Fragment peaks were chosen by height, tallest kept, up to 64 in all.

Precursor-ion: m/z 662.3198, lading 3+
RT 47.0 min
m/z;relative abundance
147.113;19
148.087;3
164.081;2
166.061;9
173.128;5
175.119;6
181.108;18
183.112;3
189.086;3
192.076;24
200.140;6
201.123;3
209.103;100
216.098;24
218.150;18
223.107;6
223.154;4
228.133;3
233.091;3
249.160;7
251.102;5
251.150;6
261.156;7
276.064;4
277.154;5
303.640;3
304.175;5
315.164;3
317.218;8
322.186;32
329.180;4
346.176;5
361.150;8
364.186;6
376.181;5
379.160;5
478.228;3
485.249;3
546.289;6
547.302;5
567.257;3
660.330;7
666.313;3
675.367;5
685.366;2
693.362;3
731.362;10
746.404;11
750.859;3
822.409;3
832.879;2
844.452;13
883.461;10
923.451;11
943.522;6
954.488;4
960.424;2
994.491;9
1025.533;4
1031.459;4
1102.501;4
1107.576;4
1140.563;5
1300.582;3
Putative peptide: AHLYSLC[+57.0215]DAAHAQTEVAK 99%
Error: -4.9 ppm
Cleavages seen: 13 of 17
Organism: Homo sapiens
Measured neutral mass: 1983.938 Da
Labelled peaks: b2+ = 209.103; b3+ = 322.186; y1+ = 147.113; y2+ = 218.150; a2+ = 181.108; y7+ = 746.404; y8+ = 883.461; y3+ = 317.218; int(LY-CO) = 249.160; int(HL) = 251.150; y2-H2O+ = 200.140; int(LYS) = 364.186; int(YS-CO) = 223.107; int(LYS-H2O) = 346.176; int(YS) = 251.102; y6+ = 675.367; b3-H2O+ = 304.175; int(LY) = 277.154; y11+ = 1140.563; int(HL-CO) = 223.154; b9+ = 1031.459; y6-H2O++ = 329.180; b10+ = 1102.501; y10+ = 1025.533; int(C[+57.0215]D) = 276.064; y12+ = 1300.582; y2-NH3+ = 201.123; y14++ = 750.859; b4+ = 485.249; int(YS-H2O) = 233.091; b6+ = 685.366; b8+ = 960.424

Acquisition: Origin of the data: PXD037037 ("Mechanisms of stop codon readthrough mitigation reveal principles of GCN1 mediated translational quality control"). The study's record names Caenorhabditis elegans and Homo sapiens. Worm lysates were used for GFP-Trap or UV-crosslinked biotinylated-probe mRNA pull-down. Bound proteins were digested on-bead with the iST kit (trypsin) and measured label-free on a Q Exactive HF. The protease here was trypsin. MS instrument: Q Exactive HF | fragmentation: HCD.